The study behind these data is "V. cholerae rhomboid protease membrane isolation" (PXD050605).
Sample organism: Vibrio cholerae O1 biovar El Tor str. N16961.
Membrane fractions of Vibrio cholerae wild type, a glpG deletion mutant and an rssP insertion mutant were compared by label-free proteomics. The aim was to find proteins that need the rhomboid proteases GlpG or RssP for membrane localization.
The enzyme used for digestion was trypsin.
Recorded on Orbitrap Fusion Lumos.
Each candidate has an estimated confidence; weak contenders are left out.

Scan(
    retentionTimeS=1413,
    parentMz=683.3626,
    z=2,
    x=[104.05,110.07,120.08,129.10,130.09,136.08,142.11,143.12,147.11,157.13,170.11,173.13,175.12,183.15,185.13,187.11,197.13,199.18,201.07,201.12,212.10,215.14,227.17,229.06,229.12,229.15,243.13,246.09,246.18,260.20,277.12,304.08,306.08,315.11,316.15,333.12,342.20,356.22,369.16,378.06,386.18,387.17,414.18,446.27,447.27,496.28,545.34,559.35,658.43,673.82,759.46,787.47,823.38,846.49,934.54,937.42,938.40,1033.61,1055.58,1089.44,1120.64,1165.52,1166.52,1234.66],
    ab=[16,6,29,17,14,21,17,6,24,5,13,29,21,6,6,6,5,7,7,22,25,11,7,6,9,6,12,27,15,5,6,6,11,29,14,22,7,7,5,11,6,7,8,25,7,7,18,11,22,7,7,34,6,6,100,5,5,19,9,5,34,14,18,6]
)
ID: MNSVFEIVSLAR
Conf.: firm, 99%
Precursor mass error: -1.2 ppm; Bond coverage: 8 of 11; Species: Vibrio cholerae
Marked peaks:
104.05 immonium M
120.08 immonium F
157.13 int. LA-CO
173.13 int. SL-CO
175.12 y1
185.13 int. LA
187.11 int. SV
201.12 int. SL
215.14 int. EI-CO
229.06 b2-NH3
243.13 int. EI
246.09 b2
277.12 int. FE
315.11 b3-H2O
333.12 b3
342.20 int. EIV
414.18 b4-H2O
446.27 y4
545.34 y5
658.43 y6
787.47 y7
934.54 y8
1033.61 y9
1120.64 y10